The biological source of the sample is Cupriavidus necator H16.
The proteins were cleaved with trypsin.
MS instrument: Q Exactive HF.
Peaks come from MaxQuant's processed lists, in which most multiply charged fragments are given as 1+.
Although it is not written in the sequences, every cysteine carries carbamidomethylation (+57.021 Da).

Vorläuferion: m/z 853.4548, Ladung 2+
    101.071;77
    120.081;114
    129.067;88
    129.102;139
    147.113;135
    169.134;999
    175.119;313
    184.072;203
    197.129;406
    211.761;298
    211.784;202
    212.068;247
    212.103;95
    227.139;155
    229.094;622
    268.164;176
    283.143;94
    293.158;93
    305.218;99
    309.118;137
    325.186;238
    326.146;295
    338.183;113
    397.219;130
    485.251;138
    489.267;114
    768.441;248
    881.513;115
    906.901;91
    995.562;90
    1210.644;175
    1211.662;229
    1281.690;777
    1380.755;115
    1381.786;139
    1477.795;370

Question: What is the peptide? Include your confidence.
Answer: NNPVANTNLALVFYR 0.99

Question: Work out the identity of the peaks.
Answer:
175.119  y1
338.183  y2
485.251  y3
768.441  y6
881.513  y7
995.562  y8
1210.644  y10
1281.690  y11
1380.755  y12
1477.795  y13
229.094  b2
326.146  b3
212.068  b2-NH3
309.118  b3-NH3
169.134  internal-PV-CO
197.129  internal-PV
212.103  internal-NP
268.164  internal-PVA
120.081  Imm-F

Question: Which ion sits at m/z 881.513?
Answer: For m/z 881.513, the assignment is y7: the last 7 residues (LALVFYR), charge 1+.